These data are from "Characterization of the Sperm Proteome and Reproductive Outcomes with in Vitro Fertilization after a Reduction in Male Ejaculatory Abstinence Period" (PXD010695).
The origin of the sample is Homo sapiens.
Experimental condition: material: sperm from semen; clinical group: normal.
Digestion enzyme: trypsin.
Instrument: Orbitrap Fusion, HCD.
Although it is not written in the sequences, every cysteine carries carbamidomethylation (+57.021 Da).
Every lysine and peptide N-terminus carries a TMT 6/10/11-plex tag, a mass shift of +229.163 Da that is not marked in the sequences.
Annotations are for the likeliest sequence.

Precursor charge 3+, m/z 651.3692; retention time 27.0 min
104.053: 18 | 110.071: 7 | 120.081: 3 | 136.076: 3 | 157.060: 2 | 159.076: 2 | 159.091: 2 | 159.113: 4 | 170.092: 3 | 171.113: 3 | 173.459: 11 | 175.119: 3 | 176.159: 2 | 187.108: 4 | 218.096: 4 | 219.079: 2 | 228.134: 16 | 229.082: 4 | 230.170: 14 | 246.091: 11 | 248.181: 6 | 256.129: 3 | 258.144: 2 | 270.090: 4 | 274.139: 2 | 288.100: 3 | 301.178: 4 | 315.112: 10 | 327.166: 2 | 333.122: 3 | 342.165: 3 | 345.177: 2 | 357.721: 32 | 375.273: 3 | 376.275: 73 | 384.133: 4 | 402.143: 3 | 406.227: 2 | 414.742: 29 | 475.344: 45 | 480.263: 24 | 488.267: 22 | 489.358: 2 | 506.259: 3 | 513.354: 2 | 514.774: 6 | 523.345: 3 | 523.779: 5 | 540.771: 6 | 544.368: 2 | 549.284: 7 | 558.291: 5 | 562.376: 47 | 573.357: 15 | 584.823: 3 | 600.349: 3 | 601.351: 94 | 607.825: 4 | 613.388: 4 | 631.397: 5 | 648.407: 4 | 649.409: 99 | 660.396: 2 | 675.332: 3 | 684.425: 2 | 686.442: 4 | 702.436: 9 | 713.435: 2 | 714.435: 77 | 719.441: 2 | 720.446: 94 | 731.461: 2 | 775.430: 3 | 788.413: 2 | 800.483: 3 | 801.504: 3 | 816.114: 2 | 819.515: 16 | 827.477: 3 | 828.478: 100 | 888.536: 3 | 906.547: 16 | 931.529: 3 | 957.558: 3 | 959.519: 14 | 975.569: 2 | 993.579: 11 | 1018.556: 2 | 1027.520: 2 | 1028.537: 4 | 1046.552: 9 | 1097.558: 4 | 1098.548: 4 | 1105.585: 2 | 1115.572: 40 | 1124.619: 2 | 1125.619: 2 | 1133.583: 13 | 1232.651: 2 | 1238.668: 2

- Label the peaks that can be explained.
  m/z 376.275: y1 +K
m/z 475.344: y2 +V
m/z 562.376: y3 +S
m/z 649.409: y4 +S
m/z 720.446: y5 +A
m/z 819.515: y6 +V
m/z 906.547: y7 +S
m/z 993.579: y8 +S
m/z 1124.619: y9 +M
m/z 1238.668: y10 +N
m/z 488.267: b3 +SGN
m/z 601.351: b4 +I
m/z 714.435: b5 +I
m/z 828.478: b6 +N
m/z 959.519: b7 +M
m/z 1046.552: b8 +S
m/z 1133.583: b9 +S
m/z 1232.651: b10 +V
m/z 544.368: y3-H2O
m/z 631.397: y4-H2O
m/z 702.436: y5-H2O
m/z 801.504: y6-H2O
m/z 888.536: y7-H2O
m/z 975.569: y8-H2O
m/z 1028.537: b8-H2O
m/z 1115.572: b9-H2O
m/z 573.357: a4
m/z 686.442: a5
m/z 800.483: a6
m/z 931.529: a7
m/z 1018.556: a8
m/z 1105.585: a9
m/z 159.076: int AS
m/z 159.113: int SV-CO
m/z 171.113: int VA
m/z 187.108: int SV
m/z 218.096: int NM-CO
m/z 219.079: int MS
m/z 228.134: int NI
m/z 246.091: int NM
m/z 256.129: int SSV-H2O
m/z 258.144: int SVA
m/z 274.139: int SSV
m/z 315.112: int NMS-H2O
m/z 333.122: int NMS
m/z 345.177: int SSVA
m/z 104.053: M immonium
m/z 230.170: tag ion
m/z 1125.619: y9 isotope

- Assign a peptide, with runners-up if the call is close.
  SGNIINMSSVASSVK, firm, 99%

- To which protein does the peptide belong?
  Dehydrogenase/reductase SDR family member 6 (BDH2, Q9BUT1), residues 125 to 139.